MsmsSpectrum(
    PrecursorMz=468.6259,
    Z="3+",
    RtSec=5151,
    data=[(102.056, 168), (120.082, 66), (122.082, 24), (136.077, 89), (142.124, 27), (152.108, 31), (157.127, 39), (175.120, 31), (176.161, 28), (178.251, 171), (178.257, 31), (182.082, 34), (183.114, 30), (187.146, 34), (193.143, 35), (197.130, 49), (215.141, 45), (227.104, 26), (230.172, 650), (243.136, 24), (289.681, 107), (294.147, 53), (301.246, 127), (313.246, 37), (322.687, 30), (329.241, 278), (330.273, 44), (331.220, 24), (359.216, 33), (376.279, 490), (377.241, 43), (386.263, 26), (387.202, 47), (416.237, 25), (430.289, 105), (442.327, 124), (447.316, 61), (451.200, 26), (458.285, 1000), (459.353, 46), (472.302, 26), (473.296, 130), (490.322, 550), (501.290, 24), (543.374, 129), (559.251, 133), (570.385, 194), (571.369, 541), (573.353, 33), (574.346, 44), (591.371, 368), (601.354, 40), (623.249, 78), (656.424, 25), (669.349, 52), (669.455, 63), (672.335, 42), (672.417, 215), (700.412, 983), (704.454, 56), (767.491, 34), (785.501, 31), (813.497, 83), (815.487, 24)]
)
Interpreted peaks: 376.279 [y1] | 490.322 [y2] | 591.371 [y3] | 704.454 [y4] | 359.216 [y7^3] | 329.241 [b1] | 458.285 [b2] | 571.369 [b3] | 700.412 [b4] | 813.497 [b5] | 473.296 [y2-17] | 574.346 [y3-17] | 815.487 [y5-18] | 301.246 [a1] | 430.289 [a2] | 543.374 [a3] | 672.417 [a4] | 785.501 [a5] | 187.146 [int LT-28] | 197.130 [int LT-18] | 215.141 [int LT] | 243.136 [int EI] | 102.056 [Imm-E] | 230.172 [tag ion]
Putative peptide: (+229.16)-VEIELTNK(+229.16) 0.99
Modifications: a TMT 6/10/11-plex tag on the N-terminus and a TMT 6/10/11-plex tag on K8
Theoretical neutral mass: 1402.8437 Da
Precursor mass error: +8.6 ppm
Explained intensity: 75%
Bond coverage: 7 of 7
Protein match: Transcriptional regulator, Crp/Fnr family (Dhaf_0687, B8FVW5)
Neutral mass: 1402.856 Da
Order not fixed by the main ion series: none

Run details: The sample derives from Desulfitobacterium hafniense DCB-2. Sample conditions: strain: DCB-2; material: cells; extract: OFF-Gel peptide fraction; fraction: 02. Cleaved with trypsin. Mass spectrometer Orbitrap Fusion Lumos, fragmentation HCD.